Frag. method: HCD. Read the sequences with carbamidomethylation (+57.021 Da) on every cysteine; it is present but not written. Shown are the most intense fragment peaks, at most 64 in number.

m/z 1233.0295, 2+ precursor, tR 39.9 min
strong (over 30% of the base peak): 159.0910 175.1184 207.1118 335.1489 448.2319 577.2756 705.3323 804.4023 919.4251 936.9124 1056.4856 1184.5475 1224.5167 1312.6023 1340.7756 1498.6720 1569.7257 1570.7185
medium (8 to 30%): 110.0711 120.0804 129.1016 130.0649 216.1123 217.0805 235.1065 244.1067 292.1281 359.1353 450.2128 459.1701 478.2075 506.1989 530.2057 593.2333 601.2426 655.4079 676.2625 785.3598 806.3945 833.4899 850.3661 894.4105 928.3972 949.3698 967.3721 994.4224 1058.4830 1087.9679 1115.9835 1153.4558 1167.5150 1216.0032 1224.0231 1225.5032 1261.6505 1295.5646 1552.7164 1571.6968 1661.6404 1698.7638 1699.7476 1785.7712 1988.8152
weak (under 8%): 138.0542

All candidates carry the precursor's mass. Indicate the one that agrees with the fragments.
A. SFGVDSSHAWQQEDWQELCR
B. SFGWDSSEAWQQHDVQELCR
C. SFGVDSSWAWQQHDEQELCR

Option B.

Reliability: confident
Ions assigned: Imm-H 110.0711, Imm-F 120.0804, Imm-W 159.0910, y1+ 175.1184, a2+ 207.1118, int. GW-CO 216.1123, int. SE 217.0805, b2+ 235.1065, int. GW 244.1067, b3+ 292.1281, y2+ 335.1489, int. GWD 359.1353, y3+ 448.2319, a4+ 450.2128, b4+ 478.2075, int. FGWD 506.1989, y4+ 577.2756, b5+ 593.2333, y5+ 705.3323, y12++ 785.3598, y6+ 804.4023, y7+ 919.4251, y15-NH3++ 928.3972, y15++ 936.9124, b9-H2O+ 949.3698, b9+ 967.3721, y16++ 994.4224, y8+ 1056.4856, y18++ 1115.9835, b10+ 1153.4558, y9-NH3+ 1167.5150, y9+ 1184.5475, parent-H2O++ 1224.0231, parent-NH3++ 1224.5167, y10-NH3+ 1295.5646, y10+ 1312.6023, y11+ 1498.6720, y12+ 1569.7257, y12+ 13C 1570.7185, b14+ 1661.6404, y13+ 1698.7638, y14+ 1785.7712